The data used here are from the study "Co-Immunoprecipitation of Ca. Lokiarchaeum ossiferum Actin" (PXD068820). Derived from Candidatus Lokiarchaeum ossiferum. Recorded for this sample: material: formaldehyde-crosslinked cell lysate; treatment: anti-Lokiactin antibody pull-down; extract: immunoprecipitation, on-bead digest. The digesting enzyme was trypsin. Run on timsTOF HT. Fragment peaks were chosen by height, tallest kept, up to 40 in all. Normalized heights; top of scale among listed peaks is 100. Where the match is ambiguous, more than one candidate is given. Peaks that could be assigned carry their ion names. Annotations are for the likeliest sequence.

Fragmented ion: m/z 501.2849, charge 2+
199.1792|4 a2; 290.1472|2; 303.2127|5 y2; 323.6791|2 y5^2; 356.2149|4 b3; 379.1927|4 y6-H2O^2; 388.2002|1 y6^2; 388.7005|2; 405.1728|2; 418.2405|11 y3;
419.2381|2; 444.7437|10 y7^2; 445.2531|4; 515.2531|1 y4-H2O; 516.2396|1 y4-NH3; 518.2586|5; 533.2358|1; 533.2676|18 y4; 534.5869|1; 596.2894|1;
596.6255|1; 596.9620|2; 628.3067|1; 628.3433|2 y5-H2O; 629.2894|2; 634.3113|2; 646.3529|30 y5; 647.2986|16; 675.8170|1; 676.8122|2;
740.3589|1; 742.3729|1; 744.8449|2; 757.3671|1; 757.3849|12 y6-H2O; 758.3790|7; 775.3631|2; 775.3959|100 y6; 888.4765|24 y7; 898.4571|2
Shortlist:
#1 IIEIDDRK, probability 0.99
Modified residues: none
Theoretical neutral mass: 1000.5553 Da
Cleavages seen: 6 of 7
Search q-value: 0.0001
From protein: Gelsolin-like domain-containing protein (NEF87_004609, A0ABY6HXS0)
Protein positions: 87-94
Protein's organism: Candidatus Lokiarchaeum
Observed mass: 1000.555 Da
Order not fixed by the main ion series: R7-K8